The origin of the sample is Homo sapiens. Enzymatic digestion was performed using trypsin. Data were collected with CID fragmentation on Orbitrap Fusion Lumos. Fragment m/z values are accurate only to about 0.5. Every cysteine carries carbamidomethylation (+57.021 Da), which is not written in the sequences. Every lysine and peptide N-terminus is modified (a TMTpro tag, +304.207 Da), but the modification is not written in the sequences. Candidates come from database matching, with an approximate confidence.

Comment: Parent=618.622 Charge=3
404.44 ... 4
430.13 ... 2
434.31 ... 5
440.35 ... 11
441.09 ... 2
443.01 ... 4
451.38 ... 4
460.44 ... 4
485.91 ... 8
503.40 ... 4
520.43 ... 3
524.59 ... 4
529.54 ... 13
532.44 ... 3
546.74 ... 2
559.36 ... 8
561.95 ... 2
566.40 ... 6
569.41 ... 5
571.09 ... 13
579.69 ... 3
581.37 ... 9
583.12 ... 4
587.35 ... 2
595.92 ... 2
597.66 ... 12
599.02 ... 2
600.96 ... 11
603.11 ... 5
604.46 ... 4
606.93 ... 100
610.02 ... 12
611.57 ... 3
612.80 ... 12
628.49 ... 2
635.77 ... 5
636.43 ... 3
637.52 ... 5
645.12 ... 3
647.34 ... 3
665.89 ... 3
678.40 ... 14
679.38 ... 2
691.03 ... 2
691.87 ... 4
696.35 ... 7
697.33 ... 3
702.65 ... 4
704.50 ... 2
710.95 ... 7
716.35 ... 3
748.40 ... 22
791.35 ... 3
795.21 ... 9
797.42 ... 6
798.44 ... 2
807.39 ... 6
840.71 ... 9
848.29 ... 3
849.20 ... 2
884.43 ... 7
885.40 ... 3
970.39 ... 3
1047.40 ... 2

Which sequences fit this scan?
NIDCYSTDFCVR (very high)

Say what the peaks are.
  529.54 b6^2
  532.44 b2
  571.09 b7-H2O^2
  581.37 y4
  612.80 prec-H2O^3
  647.34 b3
  678.40 y5-H2O
  696.35 y5
  697.33 y5+i
  797.42 y6
  798.44 y6+i
  807.39 b4
  840.71 b11^2
  884.43 y7
  885.40 y7+i
  1047.40 y8

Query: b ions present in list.
b2, b3, b4, b6 and b11.

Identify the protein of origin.
Membrane-bound acylglycerophosphatidylinositol O-acyltransferase MBOAT7 (MBOAT7, Q96N66), residues 301 to 312.

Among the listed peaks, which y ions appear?
y4, y5, y6, y7 and y8.

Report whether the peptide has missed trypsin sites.
No site was missed.